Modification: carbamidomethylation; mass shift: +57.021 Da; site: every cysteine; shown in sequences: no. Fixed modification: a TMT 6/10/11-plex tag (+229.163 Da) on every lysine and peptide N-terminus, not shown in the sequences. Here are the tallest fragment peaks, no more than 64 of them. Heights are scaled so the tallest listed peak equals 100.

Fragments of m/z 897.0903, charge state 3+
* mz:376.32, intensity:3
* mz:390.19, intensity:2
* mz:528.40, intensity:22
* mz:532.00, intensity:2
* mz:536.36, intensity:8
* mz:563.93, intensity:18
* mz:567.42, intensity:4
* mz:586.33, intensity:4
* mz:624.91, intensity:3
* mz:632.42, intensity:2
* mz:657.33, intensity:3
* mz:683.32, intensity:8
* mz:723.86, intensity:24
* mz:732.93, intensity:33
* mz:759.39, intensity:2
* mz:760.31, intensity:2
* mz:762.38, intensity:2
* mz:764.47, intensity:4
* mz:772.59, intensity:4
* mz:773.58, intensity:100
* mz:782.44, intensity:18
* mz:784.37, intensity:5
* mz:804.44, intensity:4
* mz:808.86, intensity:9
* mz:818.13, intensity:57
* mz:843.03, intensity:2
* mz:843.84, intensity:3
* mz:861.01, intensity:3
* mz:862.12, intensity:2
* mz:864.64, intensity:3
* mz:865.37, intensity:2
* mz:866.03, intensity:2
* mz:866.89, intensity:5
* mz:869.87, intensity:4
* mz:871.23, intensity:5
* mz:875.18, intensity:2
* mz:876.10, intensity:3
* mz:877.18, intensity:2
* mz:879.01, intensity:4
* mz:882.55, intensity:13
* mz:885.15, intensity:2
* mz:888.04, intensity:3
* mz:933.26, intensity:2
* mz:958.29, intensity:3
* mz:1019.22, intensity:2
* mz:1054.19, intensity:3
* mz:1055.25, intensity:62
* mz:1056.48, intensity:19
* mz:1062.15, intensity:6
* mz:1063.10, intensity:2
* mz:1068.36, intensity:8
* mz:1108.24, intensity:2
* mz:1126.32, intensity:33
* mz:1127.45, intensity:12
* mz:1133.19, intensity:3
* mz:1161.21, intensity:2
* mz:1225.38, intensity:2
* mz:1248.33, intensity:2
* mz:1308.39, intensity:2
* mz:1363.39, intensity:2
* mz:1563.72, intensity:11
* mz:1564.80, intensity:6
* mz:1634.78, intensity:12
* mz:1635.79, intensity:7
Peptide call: CPVAM(ox)EEADDTVAPSSTFCK
Confidence: 99%
Could also be: none
Precursor mass error: +0.1 ppm | Backbone bonds with an ion: 14 of 19 | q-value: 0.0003 | Protein: Beta-arrestin-1 (ARRB1, P49407) | Residues: 251-270 | Order not shown by the fragments: P2-V3, E7-T11
Fragment annotation:
376.32 y_1
536.36 y_2
683.32 y_3
784.37 y_4
871.23 y_5
958.29 y_6
1055.25 y_7
528.40 y_7++
1126.32 y_8
563.93 y_8++
879.01 y_14++
390.19 b_1
586.33 b_3
657.33 b_4
804.44 b_5
732.93 b_11++
1563.72 b_12
782.44 b_12++
1634.78 b_13
818.13 b_13++
869.87 y_14-H2O++
723.86 b_11-H2O++
773.58 b_12-H2O++
808.86 b_13-H2O++
1127.45 y_8 iso1
1564.80 b_12 iso1
1635.79 b_13 iso1

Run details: The analysed material came from Homo sapiens. Conditions of this sample: run type: fraction series; material: hiPSC-derived pancreatic endocrine cells and adult pancreatic islets (mixed in TMT pool); extract: basic pH reversed-phase peptide fraction. Peptides were produced with trypsin as the protease. MS/MS on Orbitrap Fusion, fragmentation by CID. Expect fragment mass errors of up to 0.5 m/z.